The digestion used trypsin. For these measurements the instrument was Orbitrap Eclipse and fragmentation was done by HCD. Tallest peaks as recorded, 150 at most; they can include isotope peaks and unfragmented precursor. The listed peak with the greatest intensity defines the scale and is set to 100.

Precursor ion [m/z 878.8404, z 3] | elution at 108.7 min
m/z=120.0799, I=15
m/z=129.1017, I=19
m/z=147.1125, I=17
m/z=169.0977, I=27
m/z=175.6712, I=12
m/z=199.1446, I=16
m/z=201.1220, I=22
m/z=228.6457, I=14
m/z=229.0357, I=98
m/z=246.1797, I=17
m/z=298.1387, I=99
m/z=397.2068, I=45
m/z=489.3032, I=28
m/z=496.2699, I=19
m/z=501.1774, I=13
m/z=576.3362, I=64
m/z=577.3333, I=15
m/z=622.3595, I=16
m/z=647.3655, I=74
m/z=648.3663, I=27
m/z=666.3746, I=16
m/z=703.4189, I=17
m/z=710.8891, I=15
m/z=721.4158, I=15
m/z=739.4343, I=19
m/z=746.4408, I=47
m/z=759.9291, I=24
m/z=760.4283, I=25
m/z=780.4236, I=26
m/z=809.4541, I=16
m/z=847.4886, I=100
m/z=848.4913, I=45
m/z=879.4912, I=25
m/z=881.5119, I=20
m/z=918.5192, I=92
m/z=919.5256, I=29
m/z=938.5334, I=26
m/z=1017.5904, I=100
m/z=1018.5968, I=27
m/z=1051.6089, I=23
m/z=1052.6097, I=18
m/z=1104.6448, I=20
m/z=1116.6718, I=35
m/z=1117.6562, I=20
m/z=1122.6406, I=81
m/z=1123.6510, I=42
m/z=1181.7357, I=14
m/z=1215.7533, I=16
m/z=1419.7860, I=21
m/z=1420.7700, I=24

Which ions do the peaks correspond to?
147.1125 y1 +K; 246.1797 y2 +V; 489.3032 y5 +SGV; 576.3362 y6 +S; 647.3655 y7 +A; 746.4408 y8 +V; 847.4886 y9 +T; 918.5192 y10 +A; 1017.5904 y11 +V; 1116.6718 y12 +V; 1215.7533 y13 +V; 201.1220 b2 +LS; 739.4343 b8; 881.5119 b10 +AA; 938.5334 b11 +G; 1051.6089 b12 +L; 1122.6406 b13 +A; 1419.7860 b16 +PAE; 129.1017 y1-H2O; 622.3595 b7-H2O; 721.4158 b8-H2O; 1104.6448 b13-H2O; 169.0977 int. PA; 199.1446 int. VV; 298.1387 int. PAE; 397.2068 int. PAEV; 648.3663 y7 isotope; 848.4913 y9 isotope; 919.5256 y10 isotope; 1018.5968 y11 isotope; 1052.6097 b12 isotope; 1123.6510 b13 isotope

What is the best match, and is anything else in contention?
LSTGPALVAAGLAPAEVVVATVASSGVVK
Confidence: high
Alternatives: n/a

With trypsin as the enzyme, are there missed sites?
No.

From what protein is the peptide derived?
Myocardin-related transcription factor A (MRTFA, Q969V6), residues 415 to 443.

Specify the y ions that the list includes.
y1, y2, y5, y6, y7, y8, y9, y10, y11, y12 and y13.

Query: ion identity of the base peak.
For m/z 1017.5904, the assignment is y11: the last 11 residues (VATVASSGVVK), charge 1+.